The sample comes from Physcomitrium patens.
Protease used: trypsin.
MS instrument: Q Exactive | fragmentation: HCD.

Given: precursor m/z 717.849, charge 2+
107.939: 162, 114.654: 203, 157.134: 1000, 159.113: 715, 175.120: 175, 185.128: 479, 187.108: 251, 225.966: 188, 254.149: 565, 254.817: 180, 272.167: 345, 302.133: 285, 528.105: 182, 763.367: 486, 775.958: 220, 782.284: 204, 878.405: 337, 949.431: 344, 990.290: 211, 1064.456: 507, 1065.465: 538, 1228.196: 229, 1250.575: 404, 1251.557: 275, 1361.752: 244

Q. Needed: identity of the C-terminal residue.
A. It is arginine (R).

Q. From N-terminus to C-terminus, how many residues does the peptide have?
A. A total of 13 residues.

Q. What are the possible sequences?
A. AISVDADSEQFPR - 99%

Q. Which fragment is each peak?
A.
| m/z | ion |
|---|---|
| 157.134 | a2 |
| 159.113 | int(SV-CO) |
| 175.120 | y1 |
| 185.128 | b2 |
| 187.108 | int(SV) |
| 254.149 | b3-H2O |
| 272.167 | y2 |
| 302.133 | int(SVD) |
| 763.367 | y6 |
| 878.405 | y7 |
| 949.431 | y8 |
| 1064.456 | y9 |
| 1065.465 | y9 M+1 |
| 1250.575 | y11 |

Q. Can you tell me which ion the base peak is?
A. The ion at m/z 157.134 is a2, corresponding to the first 2 residues (AI), charge 1+, minus CO.